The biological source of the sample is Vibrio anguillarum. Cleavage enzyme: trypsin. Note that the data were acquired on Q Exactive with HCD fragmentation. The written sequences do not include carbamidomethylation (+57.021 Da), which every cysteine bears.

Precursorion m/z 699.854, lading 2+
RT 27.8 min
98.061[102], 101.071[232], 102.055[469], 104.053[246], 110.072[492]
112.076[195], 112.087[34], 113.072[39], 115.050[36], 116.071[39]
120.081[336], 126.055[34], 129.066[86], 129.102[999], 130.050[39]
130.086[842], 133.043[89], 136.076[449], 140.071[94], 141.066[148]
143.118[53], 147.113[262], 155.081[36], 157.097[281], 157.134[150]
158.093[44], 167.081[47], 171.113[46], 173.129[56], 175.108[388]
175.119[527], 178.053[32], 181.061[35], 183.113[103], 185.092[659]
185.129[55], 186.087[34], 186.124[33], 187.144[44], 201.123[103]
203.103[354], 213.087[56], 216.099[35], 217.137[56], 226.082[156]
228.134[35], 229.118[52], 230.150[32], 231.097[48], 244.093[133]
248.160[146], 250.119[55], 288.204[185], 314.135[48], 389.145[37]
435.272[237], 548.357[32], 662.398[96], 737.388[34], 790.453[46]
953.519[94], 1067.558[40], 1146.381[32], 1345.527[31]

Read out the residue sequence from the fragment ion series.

With m/z 699.854 and charge 2+, the precursor has a neutral mass of 1397.693 Da.

Stepping through the y ions from the C-terminus, beginning from water plus a proton (19.018):
y1 175.119: +156.101 = R
y2 288.204: +113.085 = L/I
y3 435.272: +147.068 = F
y4 548.357: +113.085 = L/I
y5 662.398: +114.041 = N
y6 790.453: +128.055 = Q
y7 953.519: +163.066 = Y
y8 1067.558: +114.039 = N
From the last y ion to the whole peptide (MH+): 331.14 = an unassigned stretch

Combined: (331.14 Da)NYQNLFLR. These steps give only the mass of each gap. Read L as L or I.

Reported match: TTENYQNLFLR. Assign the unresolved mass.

TTE weighs 331.138, for the gap of 331.14.
Peptide mass: 1397.694 Da (calculated).

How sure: 99%
Peak labels:
- immonium Q, 101.071
- immonium E, 102.055
- immonium R-NH3, 112.087
- immonium F, 120.081
- immonium Y, 136.076
- y1-NH3+, 158.093
- a2+, 175.108
- y1+, 175.119
- b2-H2O+, 185.092
- b2+, 203.103
- y2+, 288.204
- b3-H2O+, 314.135
- y3+, 435.272
- y4+, 548.357
- y5+, 662.398
- y6+, 790.453
- y7+, 953.519
- y8+, 1067.558